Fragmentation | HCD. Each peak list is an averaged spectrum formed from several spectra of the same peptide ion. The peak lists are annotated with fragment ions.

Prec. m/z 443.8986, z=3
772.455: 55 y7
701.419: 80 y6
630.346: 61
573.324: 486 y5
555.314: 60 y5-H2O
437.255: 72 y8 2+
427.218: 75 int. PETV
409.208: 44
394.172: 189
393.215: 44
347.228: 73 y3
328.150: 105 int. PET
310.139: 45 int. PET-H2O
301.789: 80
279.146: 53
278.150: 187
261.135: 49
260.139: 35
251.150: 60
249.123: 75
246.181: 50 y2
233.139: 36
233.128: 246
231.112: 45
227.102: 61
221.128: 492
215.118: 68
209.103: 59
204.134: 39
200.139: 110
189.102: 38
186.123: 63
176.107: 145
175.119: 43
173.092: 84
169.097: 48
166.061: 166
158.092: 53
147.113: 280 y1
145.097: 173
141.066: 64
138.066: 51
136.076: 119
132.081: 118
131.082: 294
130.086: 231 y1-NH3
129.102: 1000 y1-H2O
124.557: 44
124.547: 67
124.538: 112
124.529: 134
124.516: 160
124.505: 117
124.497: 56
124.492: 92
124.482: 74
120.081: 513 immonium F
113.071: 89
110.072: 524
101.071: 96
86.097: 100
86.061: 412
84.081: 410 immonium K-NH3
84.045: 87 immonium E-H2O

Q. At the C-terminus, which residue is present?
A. K = lysine.

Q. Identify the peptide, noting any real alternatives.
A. KT[Phospho]FTAKPETVK - strong; alternatively KTFT[Phospho]AKPETVK - very weak
Localization is not certain.

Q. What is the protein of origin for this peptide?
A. Large ribosomal subunit protein uL13 (rplM, P0AA10), residues 2 to 12.

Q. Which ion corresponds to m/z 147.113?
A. m/z 147.113: y1, the last residue (K), charge 1+.